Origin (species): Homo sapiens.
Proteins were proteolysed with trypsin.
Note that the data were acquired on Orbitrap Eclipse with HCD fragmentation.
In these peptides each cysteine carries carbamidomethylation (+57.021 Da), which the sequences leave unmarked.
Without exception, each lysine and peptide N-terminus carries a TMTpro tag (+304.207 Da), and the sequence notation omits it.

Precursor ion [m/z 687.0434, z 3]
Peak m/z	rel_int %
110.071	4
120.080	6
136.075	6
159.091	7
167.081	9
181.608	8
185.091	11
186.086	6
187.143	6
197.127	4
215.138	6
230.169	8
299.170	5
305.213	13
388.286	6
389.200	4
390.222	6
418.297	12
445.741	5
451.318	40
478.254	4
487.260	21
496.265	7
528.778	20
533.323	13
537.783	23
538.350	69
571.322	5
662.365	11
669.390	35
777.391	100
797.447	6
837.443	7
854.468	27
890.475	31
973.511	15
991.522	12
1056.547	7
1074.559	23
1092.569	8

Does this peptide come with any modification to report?
No reportable modification.

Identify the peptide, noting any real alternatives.
1. LDEDLTTLGQMSK 99%

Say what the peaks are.
451.318 (y(1)) | 538.350 (y(2)) | 669.390 (y(3)) | 797.447 (y(4)) | 854.468 (y(5)) | 418.297 (b(1)) | 533.323 (b(2)) | 662.365 (b(3)) | 777.391 (b(4)) | 890.475 (b(5)) | 991.522 (b(6)) | 1092.569 (b(7)) | 390.222 (y(4)-H2O^2) | 837.443 (y(5)-NH3) | 973.511 (b(6)-H2O) | 1074.559 (b(7)-H2O) | 186.086 (internal-GQ) | 187.143 (internal-LT-CO) | 197.127 (internal-LT-H2O) | 215.138 (internal-LT) | 299.170 (internal-LGQ) | 305.213 (tag ion)

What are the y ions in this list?
y1, y2, y3, y4 and y5.

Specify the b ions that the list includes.
b1, b2, b3, b4, b5, b6 and b7.

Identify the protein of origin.
Rho guanine nucleotide exchange factor 17 (ARHGEF17, Q96PE2), residues 1380 to 1392.